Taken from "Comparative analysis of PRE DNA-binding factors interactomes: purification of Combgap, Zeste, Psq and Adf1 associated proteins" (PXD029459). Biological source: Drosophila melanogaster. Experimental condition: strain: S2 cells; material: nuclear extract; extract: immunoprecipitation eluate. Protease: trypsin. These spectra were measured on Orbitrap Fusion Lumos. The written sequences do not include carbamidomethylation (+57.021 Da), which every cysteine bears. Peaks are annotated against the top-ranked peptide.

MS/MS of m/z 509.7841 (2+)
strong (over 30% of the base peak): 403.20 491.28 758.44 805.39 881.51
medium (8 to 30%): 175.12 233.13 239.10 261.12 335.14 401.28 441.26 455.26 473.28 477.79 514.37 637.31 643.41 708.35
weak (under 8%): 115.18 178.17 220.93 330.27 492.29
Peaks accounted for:
175.12 y(1)
401.28 y(3)
514.37 y(4)
643.41 y(5)
758.44 y(6)
261.12 b(2)
233.13 a(2)
477.79 p-CH4SO++
First choice: M[+15.9949]LDEILIR
Certainty: 0.99
Next best: none found
Formula: C44H79N11O14S; Calculated monoisotopic mass: 1017.5529 Da; Precursor mass error: +0.8 ppm; Share of listed intensity explained: 35%; Bond coverage: 5 of 7; Protein match: Bifunctional lysine-specific demethylase and histidyl-hydroxylase NO66 (NO66, Q7K4H4); Species: Drosophila melanogaster; Order taken from the database: M1-L2